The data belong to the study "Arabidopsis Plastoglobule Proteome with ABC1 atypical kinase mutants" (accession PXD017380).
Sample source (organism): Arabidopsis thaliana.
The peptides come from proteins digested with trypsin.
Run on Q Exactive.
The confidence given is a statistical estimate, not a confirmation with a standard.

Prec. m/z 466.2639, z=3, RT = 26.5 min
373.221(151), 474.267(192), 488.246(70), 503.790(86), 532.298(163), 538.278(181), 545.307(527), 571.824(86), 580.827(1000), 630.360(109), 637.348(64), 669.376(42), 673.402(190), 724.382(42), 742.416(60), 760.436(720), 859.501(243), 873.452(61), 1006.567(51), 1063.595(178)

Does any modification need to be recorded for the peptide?
Nope.

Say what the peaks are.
[(580.827, "y11^2"), (760.436, "y7"), (545.307, "y5"), (859.501, "y8"), (474.267, "y4"), (673.402, "y6"), (538.278, "b5"), (1063.595, "y10"), (532.298, "y10^2"), (630.360, "y12^2"), (503.790, "y9^2"), (571.824, "y11-H2O^2"), (637.348, "b6"), (742.416, "y7-H2O"), (1006.567, "y9"), (724.382, "b7")]

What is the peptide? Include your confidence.
  HVPGFVSKAGELR - 0.99

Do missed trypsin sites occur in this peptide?
1 in total, after K8.

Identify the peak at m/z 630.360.
The peak at m/z 630.360 is assigned to y12^2, which represents the last 12 residues (VPGFVSKAGELR), charge 2+.

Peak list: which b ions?
b5, b6 and b7.